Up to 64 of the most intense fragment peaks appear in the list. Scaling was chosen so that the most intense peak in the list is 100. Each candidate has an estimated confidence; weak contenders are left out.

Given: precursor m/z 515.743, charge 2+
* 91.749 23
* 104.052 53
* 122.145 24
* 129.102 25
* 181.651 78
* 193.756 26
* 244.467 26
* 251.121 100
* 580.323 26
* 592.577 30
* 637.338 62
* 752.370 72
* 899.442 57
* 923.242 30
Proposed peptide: MFDGYNKR
Reliability: confident
PTMs: none; Chemical formula: C45H67N13O13S; Monoisotopic mass: 1029.4702 Da; Share of listed intensity explained: 59%; Cleavages seen: 4 of 7; Measured neutral mass: 1029.471 Da
Peaks accounted for:
- 104.052: Imm-M
- 251.121: a2
- 580.323: y4
- 637.338: y5
- 752.370: y6
- 899.442: y7

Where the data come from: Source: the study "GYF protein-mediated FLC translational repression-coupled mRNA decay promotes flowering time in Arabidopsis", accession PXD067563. Source organism: Arabidopsis thaliana. Sample conditions: material: seedlings; time: 1 week old; genotype: gyf-1 complemented with pGYF1-GYF1-GFP; treatment: GFP-Trap pull-down; extract: GFP-Trap immunoprecipitate, on-bead digest. Protease used: trypsin. MS/MS on Orbitrap Eclipse, fragmentation by HCD.